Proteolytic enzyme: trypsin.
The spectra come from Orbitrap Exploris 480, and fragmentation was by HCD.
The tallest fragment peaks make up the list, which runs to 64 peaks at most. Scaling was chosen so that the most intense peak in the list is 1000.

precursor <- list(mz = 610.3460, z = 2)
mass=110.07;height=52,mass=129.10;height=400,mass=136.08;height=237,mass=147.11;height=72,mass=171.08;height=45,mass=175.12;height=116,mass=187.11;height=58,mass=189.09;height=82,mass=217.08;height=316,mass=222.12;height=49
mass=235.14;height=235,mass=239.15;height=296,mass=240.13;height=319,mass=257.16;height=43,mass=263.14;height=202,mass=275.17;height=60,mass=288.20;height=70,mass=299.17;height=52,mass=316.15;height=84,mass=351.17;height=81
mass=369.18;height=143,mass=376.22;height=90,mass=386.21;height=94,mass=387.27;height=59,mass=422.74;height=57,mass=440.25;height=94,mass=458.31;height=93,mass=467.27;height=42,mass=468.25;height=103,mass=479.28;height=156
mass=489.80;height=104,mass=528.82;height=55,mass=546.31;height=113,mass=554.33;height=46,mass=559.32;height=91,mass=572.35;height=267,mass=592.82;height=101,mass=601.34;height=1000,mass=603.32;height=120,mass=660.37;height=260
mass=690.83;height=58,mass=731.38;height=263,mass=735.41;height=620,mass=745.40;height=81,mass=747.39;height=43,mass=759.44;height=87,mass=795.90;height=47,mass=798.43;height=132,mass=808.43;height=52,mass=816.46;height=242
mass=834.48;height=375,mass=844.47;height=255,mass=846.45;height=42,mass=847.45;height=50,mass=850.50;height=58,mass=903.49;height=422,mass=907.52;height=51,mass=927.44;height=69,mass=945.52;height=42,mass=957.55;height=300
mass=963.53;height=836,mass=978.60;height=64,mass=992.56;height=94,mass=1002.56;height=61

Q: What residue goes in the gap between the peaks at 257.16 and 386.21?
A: The step is 129.05; glutamate (E) has residue mass 129.04 and matches it.

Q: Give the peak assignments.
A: 175.12: y1 +R, 288.20: y2 +L, 387.27: y3 +V, 458.31: y4 +A, 572.35: y5 +N, 735.41: y6 +Y, 834.48: y7 +V, 963.53: y8 +E, 546.31: y9++ +K, 257.16: b2 +QK, 386.21: b3 +E, 945.52: y8-H2O, 239.15: b2-H2O, 240.13: b2-NH3, 369.18: b3-NH3, 467.27: b4-H2O, 468.25: b4-NH3, 601.34: precursor-H2O++, 235.14: internal VY-CO, 263.14: internal VY, 136.08: Imm-Y

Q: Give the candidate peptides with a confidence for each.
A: QKEVYNAVLR (99%)

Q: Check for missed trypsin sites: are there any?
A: The sequence shows 1: after K2.